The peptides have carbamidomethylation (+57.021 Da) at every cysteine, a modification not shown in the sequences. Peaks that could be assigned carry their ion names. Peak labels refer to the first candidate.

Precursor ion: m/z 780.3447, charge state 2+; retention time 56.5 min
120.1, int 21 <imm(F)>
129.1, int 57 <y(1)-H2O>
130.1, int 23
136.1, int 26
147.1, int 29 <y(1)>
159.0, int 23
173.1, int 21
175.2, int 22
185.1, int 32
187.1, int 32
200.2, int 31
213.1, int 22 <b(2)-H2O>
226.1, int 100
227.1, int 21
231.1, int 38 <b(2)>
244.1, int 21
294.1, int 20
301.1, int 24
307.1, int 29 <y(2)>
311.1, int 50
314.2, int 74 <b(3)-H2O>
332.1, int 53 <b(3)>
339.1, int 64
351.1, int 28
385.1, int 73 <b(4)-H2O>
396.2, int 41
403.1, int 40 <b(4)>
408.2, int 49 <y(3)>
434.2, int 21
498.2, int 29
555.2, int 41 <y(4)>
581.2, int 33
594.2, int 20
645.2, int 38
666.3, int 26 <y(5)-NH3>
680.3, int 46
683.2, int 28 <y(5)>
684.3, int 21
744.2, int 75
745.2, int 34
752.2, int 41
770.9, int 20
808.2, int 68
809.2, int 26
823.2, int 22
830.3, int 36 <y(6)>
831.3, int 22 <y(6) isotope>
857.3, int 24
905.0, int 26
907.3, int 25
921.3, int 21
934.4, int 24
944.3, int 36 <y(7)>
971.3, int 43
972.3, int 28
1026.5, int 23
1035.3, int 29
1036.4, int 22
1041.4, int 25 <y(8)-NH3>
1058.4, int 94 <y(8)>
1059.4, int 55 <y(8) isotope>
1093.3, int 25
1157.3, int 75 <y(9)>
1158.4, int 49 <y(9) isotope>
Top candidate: DDTAVNNFQFTCK
Match confidence: very high
Mods: only the fixed ones
Monoisotopic mass: 1558.6722 Da
Explained intensity: 42%
Source protein: Vitelline membrane outer layer protein 1 homolog (A0A913WQK0)
Order taken from the database: none

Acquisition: Material from Exaiptasia diaphana was analysed. Host fraction separated from symbionts by centrifugation, freeze-dried; proteins from metabolite-extraction pellet by filter-aided prep (SDC, reduction, alkylation, trypsin), C18 desalting; nanoLC C18 gradient, Orbitrap Fusion Lumos DDA top-20 HCD, ion-trap MS2. Sample details: material: host tissue fraction (symbionts removed). Cleavage enzyme: trypsin. Setup: Orbitrap Fusion Lumos, HCD. Fragment tolerance: 0.5 m/z.